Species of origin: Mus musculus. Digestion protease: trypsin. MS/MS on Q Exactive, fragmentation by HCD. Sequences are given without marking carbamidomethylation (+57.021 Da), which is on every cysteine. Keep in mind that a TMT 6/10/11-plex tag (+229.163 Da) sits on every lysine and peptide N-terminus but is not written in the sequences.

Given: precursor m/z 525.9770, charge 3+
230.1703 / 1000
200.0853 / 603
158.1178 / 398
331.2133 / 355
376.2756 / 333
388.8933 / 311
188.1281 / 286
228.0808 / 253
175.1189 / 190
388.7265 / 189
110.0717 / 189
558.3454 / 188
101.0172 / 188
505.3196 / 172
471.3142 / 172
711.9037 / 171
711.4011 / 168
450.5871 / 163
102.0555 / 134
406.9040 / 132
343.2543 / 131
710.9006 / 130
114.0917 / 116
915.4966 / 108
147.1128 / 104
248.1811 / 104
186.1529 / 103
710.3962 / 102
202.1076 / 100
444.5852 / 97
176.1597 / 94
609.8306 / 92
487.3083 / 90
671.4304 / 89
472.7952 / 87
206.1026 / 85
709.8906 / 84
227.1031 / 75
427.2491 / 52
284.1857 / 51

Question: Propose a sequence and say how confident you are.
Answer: LQSIEDREK (0.99)

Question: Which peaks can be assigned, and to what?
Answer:
mz,ion
102.0555,E immonium
230.1703,cleaved tag
331.2133,y_3(2+)
343.2543,b_1
376.2756,y_1
388.7265,y_4(2+)
471.3142,b_2
487.3083,y_2-H2O
505.3196,y_2
558.3454,b_3
671.4304,b_4
915.4966,b_6

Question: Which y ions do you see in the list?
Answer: y1, y2, y3 and y4.

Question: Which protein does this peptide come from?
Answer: Succinate dehydrogenase [ubiquinone] iron-sulfur subunit, mitochondrial (Sdhb, Q9CQA3), residues 173 to 181.